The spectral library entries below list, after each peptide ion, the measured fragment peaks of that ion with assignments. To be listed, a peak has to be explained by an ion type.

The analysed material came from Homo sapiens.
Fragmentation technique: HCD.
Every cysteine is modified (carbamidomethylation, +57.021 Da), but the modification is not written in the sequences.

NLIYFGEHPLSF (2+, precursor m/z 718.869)
110.073[0.07] (immonium H)
120.082[0.05] (immonium F)
136.077[0.09] (immonium Y)
200.141[1.00] (a2)
228.136[0.68] (b2)
235.121[0.05] (int. HP)
249.162[0.08] (int. IY-28)
253.120[0.05] (y2)
277.157[0.03] (int. IY)
323.211[0.07] (b3-18)
324.134[0.07] (int. GEH)
324.193[0.05] (b3-17)
341.220[0.52] (b3)
463.259[0.16] (y4)
471.200[0.13] (int. FGEH)
582.307[0.09] (y5-18)
600.318[0.07] (y5)
768.373[0.05] (y7-18)
786.382[0.17] (y7)
933.454[0.30] (y8)
1078.509[0.02] (y9-18)
1096.516[0.58] (y9)
1209.604[0.31] (y10)
How sure: 99%

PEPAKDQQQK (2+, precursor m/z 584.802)
129.102[0.22] (y1-18)
130.086[0.05] (y1-17)
141.103[0.08] (int. PA-28)
147.113[0.12] (y1)
169.098[0.09] (int. PA)
199.108[0.83] (a2)
200.139[0.04] (int. AK)
227.103[0.55] (b2)
257.161[0.04] (y2-18)
258.145[0.06] (y2-17)
275.172[0.04] (y2)
297.192[0.08] (int. PAK)
386.203[0.04] (y3-17)
387.709[0.06] (y6^2)
412.220[0.09] (int. PAKD)
423.227[0.10] (y7^2)
463.241[0.09] (y8-17^2)
471.754[0.98] (y8^2)
513.278[0.04] (y4-18)
514.261[0.09] (y4-17)
527.270[0.20] (y9-18^2)
531.289[0.09] (y4)
540.278[0.06] (int. PAKDQ)
646.316[0.21] (y5)
668.338[0.13] (int. PAKDQQ)
757.385[0.05] (y6-17)
774.412[0.24] (y6)
828.423[0.05] (y7-17)
845.449[0.20] (y7)
924.489[0.06] (y8-18)
925.478[0.10] (y8-17)
942.501[1.00] (y8)
1071.546[0.06] (y9)
How sure: 99%